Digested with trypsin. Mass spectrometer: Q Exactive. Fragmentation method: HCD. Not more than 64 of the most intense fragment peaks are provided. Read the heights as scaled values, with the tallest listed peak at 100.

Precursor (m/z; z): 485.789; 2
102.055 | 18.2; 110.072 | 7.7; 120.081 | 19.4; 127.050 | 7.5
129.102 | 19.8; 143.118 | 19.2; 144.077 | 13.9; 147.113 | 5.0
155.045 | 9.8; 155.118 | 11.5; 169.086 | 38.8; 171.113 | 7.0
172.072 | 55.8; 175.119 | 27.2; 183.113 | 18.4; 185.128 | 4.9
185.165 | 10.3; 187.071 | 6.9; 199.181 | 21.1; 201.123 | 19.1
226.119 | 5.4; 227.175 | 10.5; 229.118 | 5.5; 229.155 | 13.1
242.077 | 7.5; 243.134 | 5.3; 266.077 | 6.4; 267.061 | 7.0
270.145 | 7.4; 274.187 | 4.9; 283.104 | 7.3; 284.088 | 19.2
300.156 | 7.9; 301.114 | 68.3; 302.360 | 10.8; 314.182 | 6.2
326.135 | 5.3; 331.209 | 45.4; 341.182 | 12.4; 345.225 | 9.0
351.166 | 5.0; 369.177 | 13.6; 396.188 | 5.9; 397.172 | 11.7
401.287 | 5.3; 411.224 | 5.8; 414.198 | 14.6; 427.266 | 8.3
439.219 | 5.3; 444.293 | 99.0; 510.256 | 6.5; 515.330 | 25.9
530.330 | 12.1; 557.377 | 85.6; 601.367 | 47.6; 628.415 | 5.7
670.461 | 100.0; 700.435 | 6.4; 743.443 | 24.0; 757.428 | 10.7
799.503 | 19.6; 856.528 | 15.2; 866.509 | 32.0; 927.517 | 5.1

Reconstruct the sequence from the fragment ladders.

The 2+ precursor ion, m/z 485.789, has neutral mass 969.563 Da.

Beginning at water plus a proton (19.018), read the y ions from the C-terminus:
y1 175.119: +156.101 = R
y2 274.187: +99.068 = V
y3 331.209: +57.022 = G
y4 444.293: +113.084 = L/I
y5 557.377: +113.084 = L/I
y6 670.461: +113.084 = L/I
y7 799.503: +129.042 = E
y8 856.528: +57.025 = G
MH+ - last y ion: 114.04 = N

Take a proton (1.007) as the start and read the b series from the N-terminus:
b2 172.072: +171.065 = a gap, perhaps G + N
b3 301.114: +129.042 = E
b4 414.198: +113.084 = L/I

The matched peptide is NGELILGVR, calculated mass 969.561 Da. The ladders do not distinguish L from I.

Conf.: confident, 99%
Peak labels: 102.055 -> Imm-E, 143.118 -> internal LG-CO, 144.077 -> a2, 155.045 -> b2-NH3, 171.113 -> internal LG, 172.072 -> b2, 175.119 -> y1, 187.071 -> internal GE, 199.181 -> internal LI-CO, 227.175 -> internal LI, 243.134 -> internal EL, 274.187 -> y2, 283.104 -> b3-H2O, 284.088 -> b3-NH3, 300.156 -> internal GEL, 301.114 -> b3, 314.182 -> y3-NH3, 331.209 -> y3, 396.188 -> b4-H2O, 397.172 -> b4-NH3, 414.198 -> b4, 427.266 -> y4-NH3, 444.293 -> y4, 510.256 -> b5-NH3, 557.377 -> y5, 670.461 -> y6, 799.503 -> y7, 856.528 -> y8